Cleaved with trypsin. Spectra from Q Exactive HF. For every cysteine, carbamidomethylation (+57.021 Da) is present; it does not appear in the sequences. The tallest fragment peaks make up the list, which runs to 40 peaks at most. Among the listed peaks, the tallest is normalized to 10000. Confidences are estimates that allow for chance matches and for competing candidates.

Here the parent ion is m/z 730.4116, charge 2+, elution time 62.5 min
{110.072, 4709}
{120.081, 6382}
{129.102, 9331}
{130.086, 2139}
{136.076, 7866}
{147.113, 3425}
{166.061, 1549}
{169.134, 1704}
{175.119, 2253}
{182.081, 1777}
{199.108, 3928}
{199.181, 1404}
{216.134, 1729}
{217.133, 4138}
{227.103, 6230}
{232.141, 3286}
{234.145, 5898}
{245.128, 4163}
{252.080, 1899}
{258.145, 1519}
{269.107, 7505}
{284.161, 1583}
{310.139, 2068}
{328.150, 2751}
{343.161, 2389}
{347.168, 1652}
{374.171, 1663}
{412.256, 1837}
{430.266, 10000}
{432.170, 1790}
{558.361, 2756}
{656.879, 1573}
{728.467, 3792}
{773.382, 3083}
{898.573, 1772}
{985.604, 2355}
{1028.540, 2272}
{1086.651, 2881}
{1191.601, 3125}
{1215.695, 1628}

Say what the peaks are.
430.266 = y4 | 129.102 = y1-H2O | 120.081 = immonium F | 227.103 = internal-PE | 234.145 = y2 | 245.128 = b2 | 217.133 = a2 | 199.108 = internal-PE-CO | 728.467 = y7 | 147.113 = y1 | 1086.651 = y11 | 558.361 = y5 | 328.150 = internal-PET | 985.604 = y10 | 130.086 = y1-NH3 | 310.139 = internal-PET-H2O | 412.256 = y4-H2O | 898.573 = y9 | 216.134 = y2-H2O | 374.171 = b3 | 1215.695 = y12 | 284.161 = internal-PVS | 656.879 = y13(2+) | 258.145 = internal-SGI

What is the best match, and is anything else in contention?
{"FPETSGIGIKPVSK": 0.99}

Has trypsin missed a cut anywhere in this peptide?
No site was missed.

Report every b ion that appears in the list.
b2 and b3.